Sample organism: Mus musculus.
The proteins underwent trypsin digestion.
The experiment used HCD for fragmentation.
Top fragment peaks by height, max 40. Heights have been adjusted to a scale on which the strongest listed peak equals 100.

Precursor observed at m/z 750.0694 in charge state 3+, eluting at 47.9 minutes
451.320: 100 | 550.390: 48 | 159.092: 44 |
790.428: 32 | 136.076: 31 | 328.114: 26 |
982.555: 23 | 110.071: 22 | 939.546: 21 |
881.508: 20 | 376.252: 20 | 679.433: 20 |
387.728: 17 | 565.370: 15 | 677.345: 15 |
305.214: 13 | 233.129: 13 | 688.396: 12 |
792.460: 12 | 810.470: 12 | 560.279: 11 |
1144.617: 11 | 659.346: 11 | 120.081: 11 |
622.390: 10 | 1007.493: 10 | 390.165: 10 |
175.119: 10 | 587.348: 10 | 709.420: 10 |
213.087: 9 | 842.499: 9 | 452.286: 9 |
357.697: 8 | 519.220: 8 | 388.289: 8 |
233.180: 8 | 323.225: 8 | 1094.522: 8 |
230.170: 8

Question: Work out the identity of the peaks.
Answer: 451.320: y1 +K[TMTpro], 550.390: y2 +V, 679.433: y3 +E, 842.499: y4 +Y, 939.546: y5 +P, 452.286: b1 +[TMTpro]-F, 565.370: b2 +L, 622.390: b3 +G, 709.420: b4 +S, 810.470: b5 +T, 881.508: b6 +A, 982.555: b7 +T, 792.460: b5-18, 213.087: internal PD, 328.114: internal PDD, 390.165: internal PYE, 120.081: imm F, 136.076: imm Y, 305.214: tag ion

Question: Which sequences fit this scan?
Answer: [TMTpro]-FLGSTATPDDPYEVK[TMTpro]
Chance of being right: 99%

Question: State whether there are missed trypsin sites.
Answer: None were missed.

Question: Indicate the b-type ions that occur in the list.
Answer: b1, b2, b3, b4, b5, b6 and b7.

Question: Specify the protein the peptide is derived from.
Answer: N-acyl-aromatic-L-amino acid amidohydrolase (carboxylate-forming) (Acy3, Q91XE4), residues 77 to 91.

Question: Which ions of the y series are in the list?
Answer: y1, y2, y3, y4 and y5.